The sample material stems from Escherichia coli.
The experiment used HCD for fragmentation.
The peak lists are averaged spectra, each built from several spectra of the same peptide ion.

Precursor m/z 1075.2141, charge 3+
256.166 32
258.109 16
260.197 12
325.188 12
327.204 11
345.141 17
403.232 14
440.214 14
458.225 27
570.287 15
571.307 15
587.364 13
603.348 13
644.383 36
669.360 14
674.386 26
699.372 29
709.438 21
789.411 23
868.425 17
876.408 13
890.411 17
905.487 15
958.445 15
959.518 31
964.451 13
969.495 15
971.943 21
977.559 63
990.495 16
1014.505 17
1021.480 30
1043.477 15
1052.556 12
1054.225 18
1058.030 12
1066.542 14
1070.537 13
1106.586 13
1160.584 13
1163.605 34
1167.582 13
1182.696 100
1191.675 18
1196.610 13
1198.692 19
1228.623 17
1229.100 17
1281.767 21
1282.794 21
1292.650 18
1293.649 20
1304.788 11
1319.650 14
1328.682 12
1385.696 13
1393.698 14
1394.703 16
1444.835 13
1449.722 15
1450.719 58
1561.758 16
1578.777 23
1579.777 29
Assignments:
- y2, 260.197
- y5, 587.364
- y6, 644.383
- y11, 1182.696
- y12, 1281.767
- y13, 1444.835
- y21++, 1228.623
- b3, 256.166
- b4, 327.204
- b7, 570.287
- b8, 669.360
- b10, 905.487
- b11, 1052.556
- b12, 1167.582
- b17++, 890.411
- b18++, 971.943
- b19++, 1021.480
- y21-CH4SO++, 1196.610
- b16-CH4SO, 1578.777
- internal-PNL, 325.188
- b16-CH4SO 13C, 1579.777
Matches:
1) ALAAGADVVHFDVM(+15.99)DNHYVPNLTIGPMVLK	fairly high, 90%
Modified residues: oxidation on M14; Elemental formula: C145H227N37O42S2; Bond coverage: 14 of 29; Protein match: Ribulose-phosphate 3-epimerase (rpe, P0AG07); Protein positions: 25-54; Species: Escherichia coli; Order not shown by the fragments: A1-A3, G5-D7, V13-H17, P20-I24, P26-V28, L29-K30